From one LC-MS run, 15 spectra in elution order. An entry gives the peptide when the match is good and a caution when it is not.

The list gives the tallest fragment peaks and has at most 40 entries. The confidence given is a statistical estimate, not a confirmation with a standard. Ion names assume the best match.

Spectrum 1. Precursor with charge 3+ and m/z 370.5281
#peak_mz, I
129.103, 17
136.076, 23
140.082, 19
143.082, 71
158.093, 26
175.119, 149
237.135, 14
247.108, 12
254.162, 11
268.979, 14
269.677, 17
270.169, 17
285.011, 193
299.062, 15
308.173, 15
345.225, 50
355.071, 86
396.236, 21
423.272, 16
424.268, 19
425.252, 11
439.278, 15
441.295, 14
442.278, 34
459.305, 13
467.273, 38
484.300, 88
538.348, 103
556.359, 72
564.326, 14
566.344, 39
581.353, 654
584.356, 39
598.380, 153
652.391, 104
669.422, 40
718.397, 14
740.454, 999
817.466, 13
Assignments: Imm-Y = 136.076, y1-NH3 = 158.093, y1 = 175.119, y6 = 718.397, y7 = 817.466
Likeliest peptide: EYVRNTTAR
Assignment confidence: probable, 90%

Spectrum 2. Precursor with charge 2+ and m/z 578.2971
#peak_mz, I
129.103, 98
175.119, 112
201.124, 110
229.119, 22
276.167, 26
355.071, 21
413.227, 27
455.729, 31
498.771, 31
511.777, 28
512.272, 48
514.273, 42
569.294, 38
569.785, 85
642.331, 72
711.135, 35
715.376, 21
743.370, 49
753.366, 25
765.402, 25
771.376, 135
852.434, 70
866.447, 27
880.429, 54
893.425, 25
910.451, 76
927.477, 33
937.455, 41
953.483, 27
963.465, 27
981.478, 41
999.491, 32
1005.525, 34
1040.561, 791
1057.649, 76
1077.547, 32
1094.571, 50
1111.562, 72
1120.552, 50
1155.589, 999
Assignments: y1 = 175.119, a2 = 201.124, b2 = 229.119, y2 = 276.167, y3 = 413.227, y7-NH3²⁺ = 455.729, y8-H2O²⁺ = 511.777, y8-NH3²⁺ = 512.272, y4 = 514.273, p-H2O²⁺ = 569.294, p-NH3²⁺ = 569.785, a6 = 715.376, b6 = 743.370, y6-H2O = 753.366, y6 = 771.376, a7 = 852.434, b7 = 880.429, y7-NH3 = 910.451, y7 = 927.477, a8 = 953.483, b8-H2O = 963.465, b8 = 981.478, y8 = 1040.561, p = 1155.589
Likeliest peptide: DLREQTHTR
Assignment confidence: secure, 99%

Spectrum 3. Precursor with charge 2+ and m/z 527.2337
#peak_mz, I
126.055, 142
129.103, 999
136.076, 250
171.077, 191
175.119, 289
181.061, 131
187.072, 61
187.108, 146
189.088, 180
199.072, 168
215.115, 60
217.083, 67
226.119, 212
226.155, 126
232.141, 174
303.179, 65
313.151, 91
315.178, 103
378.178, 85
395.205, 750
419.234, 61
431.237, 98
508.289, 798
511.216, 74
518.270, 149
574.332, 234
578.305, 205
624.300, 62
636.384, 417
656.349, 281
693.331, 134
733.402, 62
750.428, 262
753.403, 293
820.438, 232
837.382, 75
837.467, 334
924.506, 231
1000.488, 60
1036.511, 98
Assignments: y1 = 175.119, a2 = 189.088, b2-H2O = 199.072, b2 = 217.083, y2 = 303.179, y3 = 431.237, y4 = 578.305, y5 = 693.331, y7 = 837.382
Likeliest peptide: ESGSDFQQR
Assignment confidence: secure, 99%
Likely co-fragmented peptide: ESSNKIYGR [z=2] - y2 = 232.141, y3 = 395.205, y4 = 508.289, y5 = 636.384, y6 = 750.428

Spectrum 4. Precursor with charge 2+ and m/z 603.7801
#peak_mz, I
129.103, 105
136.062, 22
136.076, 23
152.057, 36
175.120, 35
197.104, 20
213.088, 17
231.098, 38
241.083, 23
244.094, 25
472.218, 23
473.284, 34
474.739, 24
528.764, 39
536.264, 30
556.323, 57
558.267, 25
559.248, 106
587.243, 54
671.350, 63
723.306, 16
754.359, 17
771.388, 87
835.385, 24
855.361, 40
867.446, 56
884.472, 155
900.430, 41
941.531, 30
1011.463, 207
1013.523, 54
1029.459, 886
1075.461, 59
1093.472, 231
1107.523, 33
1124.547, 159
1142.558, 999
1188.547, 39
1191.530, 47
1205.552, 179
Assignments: a2 = 231.098, b2-H2O = 241.083, b4 = 472.218, y4 = 473.284, y8²⁺ = 474.739, y5-CH4SO = 556.323, a5 = 559.248, b5 = 587.243, y6-CH4SO = 671.350, b8-CH4SO = 855.361, y8-CH4SO = 884.472, b9-CH4SO = 1011.463, b9 = 1075.461
Likeliest peptide: EEGRDM[Oxidation]ANRI
Assignment confidence: probable, 90%

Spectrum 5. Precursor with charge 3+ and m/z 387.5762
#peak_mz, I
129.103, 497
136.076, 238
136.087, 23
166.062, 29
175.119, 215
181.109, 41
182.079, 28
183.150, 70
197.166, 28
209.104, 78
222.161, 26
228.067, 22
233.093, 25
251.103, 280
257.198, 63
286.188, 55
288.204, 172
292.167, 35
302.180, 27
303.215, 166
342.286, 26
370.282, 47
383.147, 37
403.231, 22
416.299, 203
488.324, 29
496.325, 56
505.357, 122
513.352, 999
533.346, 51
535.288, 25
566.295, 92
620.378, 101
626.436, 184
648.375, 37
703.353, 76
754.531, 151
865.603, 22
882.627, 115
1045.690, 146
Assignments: Imm-Y = 136.076, y1 = 175.119, a2 = 251.103, internal-KK = 257.198, y2-NH3 = 286.188, internal-YK = 292.167, y2 = 303.215, internal-KKI = 370.282, y3 = 416.299, y4-NH3 = 496.325, y4 = 513.352, internal-YKKI = 533.346, b4 = 535.288, a5 = 620.378, y5 = 626.436, b5 = 648.375, y6 = 754.531, y7-NH3 = 865.603, y7 = 882.627, y8 = 1045.690
Likeliest peptide: DYKKIPIKR
Assignment confidence: secure, 99%

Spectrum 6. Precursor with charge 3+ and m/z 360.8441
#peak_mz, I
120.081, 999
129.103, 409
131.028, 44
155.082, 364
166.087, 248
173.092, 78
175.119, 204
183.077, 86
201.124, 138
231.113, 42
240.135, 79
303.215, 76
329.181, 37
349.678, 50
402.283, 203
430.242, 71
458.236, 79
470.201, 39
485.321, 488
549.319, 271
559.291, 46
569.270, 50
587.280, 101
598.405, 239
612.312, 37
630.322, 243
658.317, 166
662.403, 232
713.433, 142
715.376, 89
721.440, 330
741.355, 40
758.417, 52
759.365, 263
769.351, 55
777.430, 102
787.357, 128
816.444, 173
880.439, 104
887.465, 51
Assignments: a2 = 173.092, y1 = 175.119, b2-H2O = 183.077, y2 = 303.215, y3 = 402.283, y4-CH4SO = 485.321, y4 = 549.319, y5-CH4SO = 598.405, y5 = 662.403, y6-CH4SO = 713.433, y6 = 777.430, y7-CH4SO = 816.444, y7 = 880.439
Likeliest peptide: EACDIM[Oxidation]VKR
Assignment confidence: secure, 99%

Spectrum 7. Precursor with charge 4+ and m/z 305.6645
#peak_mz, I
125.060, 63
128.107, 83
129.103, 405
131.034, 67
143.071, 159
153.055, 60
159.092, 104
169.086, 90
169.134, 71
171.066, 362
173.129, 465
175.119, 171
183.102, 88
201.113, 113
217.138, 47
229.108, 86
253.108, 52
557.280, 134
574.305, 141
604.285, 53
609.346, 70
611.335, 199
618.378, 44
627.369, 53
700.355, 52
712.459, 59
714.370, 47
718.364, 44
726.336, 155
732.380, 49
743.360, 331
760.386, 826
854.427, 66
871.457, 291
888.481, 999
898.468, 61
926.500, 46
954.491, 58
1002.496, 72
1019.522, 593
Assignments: Imm-W = 159.092, a2 = 173.129, y1 = 175.119, y4-NH3 = 557.280, y4 = 574.305, b6-NH3 = 743.360, b6 = 760.386, y6-NH3 = 871.457, y6 = 888.481, b7-H2O = 898.468, y7-NH3 = 1002.496, y7 = 1019.522
Likeliest peptide: SIMKWNRER
Assignment confidence: secure, 99%

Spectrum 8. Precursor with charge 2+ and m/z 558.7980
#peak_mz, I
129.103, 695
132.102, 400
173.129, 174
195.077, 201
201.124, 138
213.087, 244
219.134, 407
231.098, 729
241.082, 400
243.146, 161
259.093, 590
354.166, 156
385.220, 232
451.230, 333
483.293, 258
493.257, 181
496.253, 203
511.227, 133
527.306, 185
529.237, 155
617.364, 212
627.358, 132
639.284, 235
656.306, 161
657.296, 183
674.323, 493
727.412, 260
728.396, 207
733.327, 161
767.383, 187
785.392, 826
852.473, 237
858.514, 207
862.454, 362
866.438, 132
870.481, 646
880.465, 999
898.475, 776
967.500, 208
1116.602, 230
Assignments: y1 = 132.102, a2 = 231.098, b2-H2O = 241.082, b2 = 259.093, b3-H2O = 354.166, internal-ANKA = 385.220, b9²⁺ = 493.257, y6 = 617.364, y7-H2O = 727.412, y7-NH3 = 728.396, y8 = 858.514, b8-H2O = 866.438
Likeliest peptide: EELQANKATL
Assignment confidence: probable, 90%

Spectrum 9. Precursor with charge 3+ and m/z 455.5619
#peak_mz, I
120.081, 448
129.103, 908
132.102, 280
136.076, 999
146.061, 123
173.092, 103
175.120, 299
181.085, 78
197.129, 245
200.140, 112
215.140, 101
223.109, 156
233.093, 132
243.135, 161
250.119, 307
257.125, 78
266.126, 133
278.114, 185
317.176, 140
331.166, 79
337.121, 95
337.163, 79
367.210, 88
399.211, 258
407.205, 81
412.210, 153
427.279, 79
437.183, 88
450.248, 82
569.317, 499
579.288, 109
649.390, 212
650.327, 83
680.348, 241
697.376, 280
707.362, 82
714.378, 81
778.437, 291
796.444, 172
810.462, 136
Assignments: Imm-Y = 136.076, y1 = 175.120, a2 = 250.119, b2 = 278.114, y3 = 399.211, y5 = 569.317, y6-NH3 = 680.348, y6 = 697.376, y7 = 810.462
Likeliest peptide: NYYNLQGISHR
Assignment confidence: secure, 99%

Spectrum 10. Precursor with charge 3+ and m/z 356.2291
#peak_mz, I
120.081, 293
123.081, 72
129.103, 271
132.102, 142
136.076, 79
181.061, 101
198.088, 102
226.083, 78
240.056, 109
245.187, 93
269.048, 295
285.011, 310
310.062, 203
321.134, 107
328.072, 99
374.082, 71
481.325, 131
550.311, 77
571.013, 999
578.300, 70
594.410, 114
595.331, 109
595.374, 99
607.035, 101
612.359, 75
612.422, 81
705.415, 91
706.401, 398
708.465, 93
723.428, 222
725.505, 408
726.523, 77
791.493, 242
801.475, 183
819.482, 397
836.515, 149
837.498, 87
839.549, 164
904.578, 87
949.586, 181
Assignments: y1 = 132.102, y2 = 245.187, b5 = 595.331, y6 = 725.505, y7 = 839.549
Likeliest peptide: VQNPRVKLI
Assignment confidence: secure, 99%

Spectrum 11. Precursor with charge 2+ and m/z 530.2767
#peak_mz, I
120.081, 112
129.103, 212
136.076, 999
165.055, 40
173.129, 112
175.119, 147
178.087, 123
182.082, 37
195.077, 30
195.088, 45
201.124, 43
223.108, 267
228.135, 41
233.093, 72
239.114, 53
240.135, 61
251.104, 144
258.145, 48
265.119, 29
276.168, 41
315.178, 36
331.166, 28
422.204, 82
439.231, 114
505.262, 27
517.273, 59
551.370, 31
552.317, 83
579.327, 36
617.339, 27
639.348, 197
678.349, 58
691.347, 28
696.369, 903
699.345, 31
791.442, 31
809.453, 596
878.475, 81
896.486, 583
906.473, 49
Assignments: Imm-Y = 136.076, internal-SL-CO = 173.129, y1 = 175.119, internal-SL = 201.124, a2 = 223.108, b2-H2O = 233.093, internal-SLG-H2O = 240.135, b2 = 251.104, internal-SLG = 258.145, internal-YT = 265.119, y2 = 276.168, y3-NH3 = 422.204, y3 = 439.231, y4 = 552.317, y5 = 639.348, y6 = 696.369, y7-H2O = 791.442, y7 = 809.453, y8-H2O = 878.475, y8 = 896.486
Likeliest peptide: YSLGSIYTR
Assignment confidence: secure, 99%

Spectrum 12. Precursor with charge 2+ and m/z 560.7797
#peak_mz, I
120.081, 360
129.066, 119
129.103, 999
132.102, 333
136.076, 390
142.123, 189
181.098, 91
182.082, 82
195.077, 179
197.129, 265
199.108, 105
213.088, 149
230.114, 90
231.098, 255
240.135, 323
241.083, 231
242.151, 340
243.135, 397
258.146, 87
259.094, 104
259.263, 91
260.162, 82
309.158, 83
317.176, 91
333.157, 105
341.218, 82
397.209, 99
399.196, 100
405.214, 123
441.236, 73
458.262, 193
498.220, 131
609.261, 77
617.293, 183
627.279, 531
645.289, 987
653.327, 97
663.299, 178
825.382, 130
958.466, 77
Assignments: Imm-F = 120.081, y1 = 132.102, a2 = 231.098, b2-H2O = 241.083, y2-H2O = 242.151, y2-NH3 = 243.135, b2 = 259.094, y2 = 260.162, internal-EKF = 405.214, y4-NH3 = 441.236, y4 = 458.262, b4-H2O = 498.220, b5-H2O = 645.289, b5 = 663.299
Likeliest peptide: EEEKFPTQL
Assignment confidence: secure, 99%

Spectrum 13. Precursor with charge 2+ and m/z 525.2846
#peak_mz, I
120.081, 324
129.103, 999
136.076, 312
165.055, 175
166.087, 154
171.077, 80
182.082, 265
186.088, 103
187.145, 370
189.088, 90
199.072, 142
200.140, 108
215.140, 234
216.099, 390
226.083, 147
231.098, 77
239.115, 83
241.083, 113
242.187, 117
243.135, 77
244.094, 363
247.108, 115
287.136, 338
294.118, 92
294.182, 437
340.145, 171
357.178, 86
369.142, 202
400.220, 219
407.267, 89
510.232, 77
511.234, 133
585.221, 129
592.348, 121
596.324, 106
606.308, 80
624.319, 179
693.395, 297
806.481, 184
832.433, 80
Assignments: Imm-F = 120.081, y1 = 166.087, a2 = 216.099, b2-H2O = 226.083, b2 = 244.094, internal-TGQ = 287.136, y2 = 294.182, b3 = 357.178, internal-ITGQ = 400.220, y3 = 407.267, y5 = 592.348, y6 = 693.395, y7 = 806.481
Likeliest peptide: NEITGQIKF
Assignment confidence: secure, 99%

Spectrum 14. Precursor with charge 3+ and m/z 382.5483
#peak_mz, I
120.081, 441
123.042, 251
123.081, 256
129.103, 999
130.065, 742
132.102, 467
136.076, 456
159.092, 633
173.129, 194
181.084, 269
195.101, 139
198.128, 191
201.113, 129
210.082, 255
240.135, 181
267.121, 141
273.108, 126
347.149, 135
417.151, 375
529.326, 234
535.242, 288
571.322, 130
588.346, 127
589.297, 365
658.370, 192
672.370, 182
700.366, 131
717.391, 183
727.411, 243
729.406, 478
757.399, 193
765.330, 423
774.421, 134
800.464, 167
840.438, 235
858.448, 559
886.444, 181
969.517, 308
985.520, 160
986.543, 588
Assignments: y1 = 132.102, Imm-W = 159.092, b2-H2O = 240.135, b6 = 727.411
Likeliest peptide: KEAELRTWI
Assignment confidence: probable, 90%

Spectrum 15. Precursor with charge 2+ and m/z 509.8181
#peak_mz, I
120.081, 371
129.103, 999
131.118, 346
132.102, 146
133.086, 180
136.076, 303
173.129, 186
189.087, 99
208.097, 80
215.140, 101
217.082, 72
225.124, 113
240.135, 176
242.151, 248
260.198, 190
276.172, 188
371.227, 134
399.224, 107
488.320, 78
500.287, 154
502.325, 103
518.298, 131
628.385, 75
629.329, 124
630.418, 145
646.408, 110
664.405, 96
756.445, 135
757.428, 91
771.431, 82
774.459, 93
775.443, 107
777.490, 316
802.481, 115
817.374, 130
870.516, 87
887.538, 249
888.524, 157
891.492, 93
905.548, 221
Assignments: Imm-F = 120.081, y1 = 132.102, b2-NH3 = 225.124, b2 = 242.151, b4-NH3 = 500.287, y4 = 502.325, internal-LFKE = 518.298, b5-NH3 = 629.329, y5 = 630.418, b6-H2O = 756.445, b6-NH3 = 757.428, b6 = 774.459, y6 = 777.490, b7-NH3 = 870.516, b7 = 887.538
Likeliest peptide: QLFKEKIL
Assignment confidence: favoured, 70%
Next best: IQFKLEKI (outside chance, 20%)
Another sequence also explains some of the peaks.

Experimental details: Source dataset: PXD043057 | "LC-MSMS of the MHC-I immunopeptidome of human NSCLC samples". The sample under study is from Homo sapiens. The sample: material: lung tumor tissue; clinical group: non-small cell lung carcinoma; extract: MHC class I immunoprecipitation (W6/32), eluted peptides. The peptides went into the measurement without being digested by a protease. Instrument | orbitrap.